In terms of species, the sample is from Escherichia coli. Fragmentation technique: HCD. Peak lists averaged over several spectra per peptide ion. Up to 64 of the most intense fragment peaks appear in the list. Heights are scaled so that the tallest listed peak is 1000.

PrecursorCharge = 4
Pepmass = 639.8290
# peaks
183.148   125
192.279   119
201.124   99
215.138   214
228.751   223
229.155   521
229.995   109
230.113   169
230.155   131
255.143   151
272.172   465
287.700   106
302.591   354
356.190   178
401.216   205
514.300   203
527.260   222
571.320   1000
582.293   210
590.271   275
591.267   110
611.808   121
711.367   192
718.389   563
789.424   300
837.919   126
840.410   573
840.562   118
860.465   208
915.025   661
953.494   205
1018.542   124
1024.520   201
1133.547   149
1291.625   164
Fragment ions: 571.320 y(5); 840.410 b(8); 718.389 y(6); 272.172 y(2); 789.424 y(7); 860.465 y(8); 401.216 y(3); 953.494 b(9); 514.300 y(4); 1024.520 b(10); 711.367 b(7); 230.113 internal SAA; 1291.625 y(13); 255.143 y(2)-NH3; 1133.547 y(11); 1018.542 y(10)
Possible sequences:
1. PTAEQLAEIAIQSADSAAAFGIEPR (99%)
Modified residues: none
Elemental formula: C111H178N30O39
Share of listed intensity explained: 55%
Bond coverage: 14 of 24
Source protein: Phosphate acetyltransferase (pta, P0A9M8)
Position in protein: 561-585
Order taken from the database: P1-A7, I11-Q12, S13-A14, S16-A17, P24-R25